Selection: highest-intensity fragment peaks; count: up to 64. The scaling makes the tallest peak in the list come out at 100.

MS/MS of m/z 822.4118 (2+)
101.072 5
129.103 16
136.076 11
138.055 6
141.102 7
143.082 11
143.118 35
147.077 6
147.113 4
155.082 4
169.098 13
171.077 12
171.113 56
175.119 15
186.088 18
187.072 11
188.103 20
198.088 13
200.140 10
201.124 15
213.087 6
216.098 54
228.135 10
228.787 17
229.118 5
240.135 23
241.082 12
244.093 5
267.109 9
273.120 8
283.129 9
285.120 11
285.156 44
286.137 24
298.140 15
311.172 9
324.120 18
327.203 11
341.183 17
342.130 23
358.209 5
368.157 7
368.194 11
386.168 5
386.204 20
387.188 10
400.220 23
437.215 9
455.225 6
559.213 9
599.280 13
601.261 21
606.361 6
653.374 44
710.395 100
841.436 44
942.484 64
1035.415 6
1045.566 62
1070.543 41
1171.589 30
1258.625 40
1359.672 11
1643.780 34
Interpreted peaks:
y5	400.220
y7 +PR	653.374
y8 +G	710.395
y9 +M	841.436
y10 +T	942.484
y11 +Q	1070.543
y12 +T	1171.589
y13 +S	1258.625
y14 +T	1359.672
b2 +VA	171.113
b3 +N	285.156
b4 +T	386.204
y2-H2O	143.082
b4-H2O	368.194
b5-H2O	455.225
a2	143.118
a4	358.209
internal PA-CO	141.102
internal GP	155.082
internal PA	169.098
internal AN	186.088
internal NT-CO	188.103
internal NT-H2O	198.088
internal NT	216.098
internal PAA	240.135
internal PAAA	311.172
immonium Q	101.072
Sequence: VANTSTQTMGPRPAAAA
Confidence: high
Formula: C67H114N22O24S
Error: -0.4 ppm
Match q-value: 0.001
Observed mass: 1642.809 Da
Peptide ends: one end was not made by the enzyme

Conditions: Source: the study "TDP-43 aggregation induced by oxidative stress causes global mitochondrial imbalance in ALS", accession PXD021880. Sample from Mus musculus. The peptides result from digestion with trypsin. Instrument | Q Exactive HF. Peaks come from MaxQuant's processed lists, in which most multiply charged fragments are given as 1+.